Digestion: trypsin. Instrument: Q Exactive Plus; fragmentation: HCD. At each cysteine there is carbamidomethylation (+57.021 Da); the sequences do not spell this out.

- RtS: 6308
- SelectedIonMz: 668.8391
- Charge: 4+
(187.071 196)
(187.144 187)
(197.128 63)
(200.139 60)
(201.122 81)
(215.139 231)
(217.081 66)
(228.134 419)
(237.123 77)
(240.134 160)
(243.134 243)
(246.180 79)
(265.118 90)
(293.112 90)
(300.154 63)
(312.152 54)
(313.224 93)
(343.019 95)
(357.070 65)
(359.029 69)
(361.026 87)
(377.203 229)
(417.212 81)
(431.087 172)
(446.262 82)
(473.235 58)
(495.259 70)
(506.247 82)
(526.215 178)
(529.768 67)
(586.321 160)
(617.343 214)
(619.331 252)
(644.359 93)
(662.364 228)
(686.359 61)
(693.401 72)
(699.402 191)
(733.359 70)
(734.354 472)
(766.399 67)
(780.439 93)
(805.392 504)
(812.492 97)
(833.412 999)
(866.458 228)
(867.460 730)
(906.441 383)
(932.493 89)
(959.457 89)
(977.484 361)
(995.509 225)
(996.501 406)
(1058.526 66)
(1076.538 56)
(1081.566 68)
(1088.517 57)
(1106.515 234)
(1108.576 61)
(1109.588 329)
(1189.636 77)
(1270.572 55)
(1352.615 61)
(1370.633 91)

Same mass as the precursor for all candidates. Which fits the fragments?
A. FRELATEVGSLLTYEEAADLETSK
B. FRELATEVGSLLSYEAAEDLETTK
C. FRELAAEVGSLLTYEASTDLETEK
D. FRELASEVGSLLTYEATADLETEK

D fits best.

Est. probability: 99%
Assignments: int AD at 187.071, int LT-CO at 187.144, int LT-H2O at 197.128, int SL at 201.122, int LT at 215.139, int SE at 217.081, int TY-CO at 237.123, int EL at 243.134, int TY at 265.118, int YE at 293.112, int ADL at 300.154, y3 at 377.203, b7++ at 417.212, b9++ at 495.259, y4 at 506.247, b10-H2O++ at 529.768, b5 at 617.343, y5 at 619.331, b6-H2O at 686.359, y13-H2O++ at 733.359, y6 at 734.354, y7 at 805.392, b7 at 833.412, y8 at 906.441, b8 at 932.493, y9-H2O at 959.457, y9 at 977.484, b10-H2O at 1058.526, b10 at 1076.538, y10-H2O at 1088.517, y10 at 1106.515, b11 at 1189.636, y12-H2O at 1352.615, y12 at 1370.633